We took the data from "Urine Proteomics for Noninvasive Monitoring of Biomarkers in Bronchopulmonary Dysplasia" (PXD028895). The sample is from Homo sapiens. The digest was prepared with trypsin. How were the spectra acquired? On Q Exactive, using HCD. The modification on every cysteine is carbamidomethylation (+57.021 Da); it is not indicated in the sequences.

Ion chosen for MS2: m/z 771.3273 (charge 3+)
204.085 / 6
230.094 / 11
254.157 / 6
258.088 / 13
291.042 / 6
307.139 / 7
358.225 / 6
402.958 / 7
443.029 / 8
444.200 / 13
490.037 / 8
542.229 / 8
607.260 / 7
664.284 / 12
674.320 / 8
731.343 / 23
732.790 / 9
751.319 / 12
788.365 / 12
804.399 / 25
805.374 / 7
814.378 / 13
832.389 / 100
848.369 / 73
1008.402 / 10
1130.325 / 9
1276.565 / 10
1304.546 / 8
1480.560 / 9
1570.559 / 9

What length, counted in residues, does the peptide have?
It contains 19 residues.

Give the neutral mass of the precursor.
2310.960 Da, where the mass equals 3 times (m/z − 1.00728).

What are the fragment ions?
230.094: int. PC-CO
254.157: b2
258.088: int. PC
307.139: y2
444.200: y3
542.229: int. PSGYH
607.260: y4
664.284: y5
674.320: b5
731.343: b6
732.790: b12^2+
751.319: y6
804.399: a7
814.378: b7-H2O
832.389: b7
848.369: y7
1008.402: y8
1276.565: a11
1304.546: b11
1480.560: y12

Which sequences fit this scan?
RPYQEGTPCSQCPSGYHCK (very high, 99%)